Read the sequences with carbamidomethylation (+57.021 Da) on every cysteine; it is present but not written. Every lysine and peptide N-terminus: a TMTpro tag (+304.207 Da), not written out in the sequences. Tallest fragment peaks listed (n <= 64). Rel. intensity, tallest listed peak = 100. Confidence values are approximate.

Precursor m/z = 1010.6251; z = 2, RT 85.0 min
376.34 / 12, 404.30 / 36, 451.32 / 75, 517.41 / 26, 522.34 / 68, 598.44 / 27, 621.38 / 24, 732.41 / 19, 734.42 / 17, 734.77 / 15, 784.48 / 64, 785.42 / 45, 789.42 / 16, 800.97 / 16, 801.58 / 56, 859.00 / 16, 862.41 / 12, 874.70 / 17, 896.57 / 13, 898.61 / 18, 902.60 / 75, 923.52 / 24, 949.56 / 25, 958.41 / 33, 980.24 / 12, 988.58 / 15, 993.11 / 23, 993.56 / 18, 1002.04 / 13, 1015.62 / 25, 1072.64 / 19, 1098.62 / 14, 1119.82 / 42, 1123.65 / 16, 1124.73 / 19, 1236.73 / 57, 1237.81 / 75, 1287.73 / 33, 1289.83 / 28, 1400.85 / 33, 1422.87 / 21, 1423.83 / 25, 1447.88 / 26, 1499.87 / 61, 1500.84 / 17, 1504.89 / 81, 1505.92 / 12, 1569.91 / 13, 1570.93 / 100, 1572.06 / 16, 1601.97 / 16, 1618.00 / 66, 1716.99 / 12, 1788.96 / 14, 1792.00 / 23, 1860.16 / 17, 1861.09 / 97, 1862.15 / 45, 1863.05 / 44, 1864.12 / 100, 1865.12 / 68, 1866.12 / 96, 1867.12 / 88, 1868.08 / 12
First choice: DKASLIWFK - 90%
Modifications: only the fixed ones; Calculated mass: 2019.2339 Da; Mass error: +0.9 ppm; Intensity explained: 15%; Backbone bonds with an ion: 6 of 8; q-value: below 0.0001; Neutral mass: 2019.236 Da
Labelled peaks: 451.32 = y1; 784.48 = y3; 1236.73 = b6; 598.44 = y2; 923.52 = b3; 1422.87 = b7; 993.56 = b4-NH3 or y5-NH3; 800.97 = y8++; 1123.65 = b5; 1569.91 = b8

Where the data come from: In terms of species, the sample is from Streptomyces formicae. Recorded for this sample: material: whole-cell biomass; medium: SFM agar; time: 5 days growth. The sample was digested using trypsin. Precursors were fragmented using CID; instrument: Orbitrap Eclipse. MS2 resolution: low (0.5 m/z tolerance).